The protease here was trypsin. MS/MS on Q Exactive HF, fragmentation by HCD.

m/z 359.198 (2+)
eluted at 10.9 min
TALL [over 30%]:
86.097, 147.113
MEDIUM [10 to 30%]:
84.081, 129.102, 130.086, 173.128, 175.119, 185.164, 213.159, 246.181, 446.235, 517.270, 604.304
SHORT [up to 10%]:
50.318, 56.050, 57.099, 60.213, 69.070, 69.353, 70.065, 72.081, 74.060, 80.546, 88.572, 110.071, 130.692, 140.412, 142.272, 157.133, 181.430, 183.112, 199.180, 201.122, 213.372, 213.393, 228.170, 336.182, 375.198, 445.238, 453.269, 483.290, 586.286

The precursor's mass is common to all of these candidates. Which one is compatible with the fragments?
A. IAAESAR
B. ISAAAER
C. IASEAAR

ISAAAER, choice B. Matched b and y ion counts: 2 for A, 6 for B and 3 for C.

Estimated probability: 99%
Peak assignments: 86.097 (imm L/I) | 517.270 (y5) | 604.304 (y6) | 175.119 (y1) | 173.128 (a2) | 446.235 (y4) | 201.122 (b2) | 183.112 (b2-H2O) | 375.198 (y3)